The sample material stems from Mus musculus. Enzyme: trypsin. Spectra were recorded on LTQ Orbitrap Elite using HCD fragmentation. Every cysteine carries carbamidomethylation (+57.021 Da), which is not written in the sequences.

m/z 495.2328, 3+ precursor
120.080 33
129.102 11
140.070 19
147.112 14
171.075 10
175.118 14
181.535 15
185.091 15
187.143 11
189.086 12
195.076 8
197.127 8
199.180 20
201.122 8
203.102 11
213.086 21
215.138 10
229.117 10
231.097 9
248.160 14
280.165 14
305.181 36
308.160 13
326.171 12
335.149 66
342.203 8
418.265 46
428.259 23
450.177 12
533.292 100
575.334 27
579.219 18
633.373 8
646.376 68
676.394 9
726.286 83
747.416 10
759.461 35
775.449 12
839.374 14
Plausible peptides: {"ASSTANLIFEDCR": 0.99}
Chemical formula: C61H98N18O23S; Calculated mass: 1482.6773 Da; Precursor error: -0.5 ppm; Bond coverage: 6 of 12; Taxon: Mus musculus; Neutral mass: 1482.677 Da
Annotated peaks:
Imm-F 120.080
y1 175.118
y2 335.149
y3 450.177
y4 579.219
y5 726.286
y6 839.374
Probable co-eluting peptide: ETLIDLGTK, charge 2, m/z 495.28; its peaks: y1 147.112, b2 231.097, y2 248.160, y3 305.181, y4 418.265, y5 533.292, y6 646.376, y7 759.461